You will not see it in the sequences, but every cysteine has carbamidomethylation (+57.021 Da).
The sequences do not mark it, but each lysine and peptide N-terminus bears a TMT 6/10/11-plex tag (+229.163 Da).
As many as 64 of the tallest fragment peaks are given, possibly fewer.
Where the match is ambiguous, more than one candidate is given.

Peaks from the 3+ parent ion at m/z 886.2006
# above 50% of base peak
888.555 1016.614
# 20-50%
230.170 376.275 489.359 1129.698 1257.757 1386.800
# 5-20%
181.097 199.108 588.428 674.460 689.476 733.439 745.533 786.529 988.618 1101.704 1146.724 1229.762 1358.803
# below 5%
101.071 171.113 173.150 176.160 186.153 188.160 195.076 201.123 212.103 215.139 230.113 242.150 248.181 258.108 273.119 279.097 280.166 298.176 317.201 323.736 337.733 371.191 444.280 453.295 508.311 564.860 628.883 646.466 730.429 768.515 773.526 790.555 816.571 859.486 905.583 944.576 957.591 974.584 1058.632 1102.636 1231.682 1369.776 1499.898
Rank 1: SKVDQIQEIVTGNPTVIK (99%)
Modified residues: only the fixed ones
Calculated mass: 2655.5780 Da
Mass error: +0.8 ppm
Explained intensity: 86%
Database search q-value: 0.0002
From protein: Ras GTPase-activating-like protein IQGAP1 (IQGAP1, P46940)
Location: 1036-1053
Taxon: Homo sapiens
Measured neutral mass: 2655.580 Da
Residues the ladder does not order: I9-V10, G12-N13
Peak annotations: imm. Q = 101.071, int(PT-CO) = 171.113, int(PT-H2O) = 181.097, int(PT) = 199.108, int(VT) = 201.123, int(NP) = 212.103, int(QE-CO) = 230.113, whole tag = 230.170, int(QI) = 242.150, int(QE) = 258.108, int(TGN) = 273.119, int(PTV-H2O) = 280.166, int(PTV) = 298.176, b1 = 317.201, b2^2+ = 337.733, int(IQE) = 371.191, y1 = 376.275, y2 = 489.359, y3 = 588.428, a2 = 646.466, b2 = 674.460, y4 = 689.476, a3 = 745.533, y5-H2O = 768.515, b3 = 773.526, y5 = 786.529, b4 = 888.555, y7 = 957.591, a5 = 988.618, b5 = 1016.614, y8 = 1058.632, a6 = 1101.704, b6 = 1129.698, a7 = 1229.762, b7 = 1257.757, a8 = 1358.803, b8-NH3 = 1369.776, b8 = 1386.800

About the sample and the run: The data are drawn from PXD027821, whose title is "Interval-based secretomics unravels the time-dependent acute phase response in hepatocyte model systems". The sample originates from Homo sapiens. The digesting enzyme was trypsin. The data come from Q Exactive.